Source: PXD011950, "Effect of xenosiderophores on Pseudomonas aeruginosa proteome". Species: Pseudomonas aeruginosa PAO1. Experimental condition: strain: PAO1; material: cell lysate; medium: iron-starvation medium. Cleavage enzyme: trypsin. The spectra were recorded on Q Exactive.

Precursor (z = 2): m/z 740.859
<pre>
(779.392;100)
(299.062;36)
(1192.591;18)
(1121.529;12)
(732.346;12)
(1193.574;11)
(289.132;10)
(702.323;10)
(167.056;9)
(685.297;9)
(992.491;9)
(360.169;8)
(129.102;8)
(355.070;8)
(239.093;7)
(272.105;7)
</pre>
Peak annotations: 272.105 b_2-17; 289.132 b_2; 360.169 b_3; 685.297 b_6-17; 702.323 b_6; 732.346 precursor-17^2; 779.392 y_7; 992.491 y_9; 1121.529 b_10; 1192.591 y_11
Top candidate: C[Carbamidomethyl]KAENVPGQHGQR
Match probability: 90%
Runners-up: nothing close
Modified residues: carbamidomethylation on C1
Molecular formula: C59H97N23O20S
Monoisotopic mass: 1479.7001 Da
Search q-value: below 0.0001
Protein: Small ribosomal subunit protein uS4 (rpsD, O52759)
Taxon: Pseudomonas aeruginosa
Precursor neutral mass: 1479.703 Da